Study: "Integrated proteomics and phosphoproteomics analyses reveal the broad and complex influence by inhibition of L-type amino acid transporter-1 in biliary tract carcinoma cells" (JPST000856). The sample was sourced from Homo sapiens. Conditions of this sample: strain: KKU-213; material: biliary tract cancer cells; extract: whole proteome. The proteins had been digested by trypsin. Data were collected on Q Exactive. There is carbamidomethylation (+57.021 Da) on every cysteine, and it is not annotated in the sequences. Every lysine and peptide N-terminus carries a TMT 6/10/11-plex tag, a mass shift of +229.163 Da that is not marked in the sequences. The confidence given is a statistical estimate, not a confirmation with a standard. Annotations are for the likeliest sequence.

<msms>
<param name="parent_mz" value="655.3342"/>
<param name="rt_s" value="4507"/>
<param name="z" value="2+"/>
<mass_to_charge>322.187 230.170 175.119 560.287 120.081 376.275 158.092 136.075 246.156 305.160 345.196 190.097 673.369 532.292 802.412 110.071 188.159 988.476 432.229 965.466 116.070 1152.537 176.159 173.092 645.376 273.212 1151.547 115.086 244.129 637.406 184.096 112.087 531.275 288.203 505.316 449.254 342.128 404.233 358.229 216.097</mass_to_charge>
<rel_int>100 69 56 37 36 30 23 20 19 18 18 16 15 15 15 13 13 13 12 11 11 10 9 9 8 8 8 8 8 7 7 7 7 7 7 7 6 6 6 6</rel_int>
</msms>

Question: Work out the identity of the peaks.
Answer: 175.12 (y1) | 322.19 (y2) | 965.47 (y8) | 345.20 (b1) | 432.23 (b2) | 560.29 (b3) | 673.37 (b4) | 802.41 (b5) | 988.48 (b7) | 158.09 (y1-NH3) | 305.16 (y2-NH3) | 404.23 (a2) | 532.29 (a3) | 645.38 (a4) | 216.10 (internal SQ) | 112.09 (R-NH3 immonium) | 120.08 (F immonium) | 230.17 (whole tag)

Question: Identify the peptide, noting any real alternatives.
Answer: DSQIEADFR [very strong, 99%]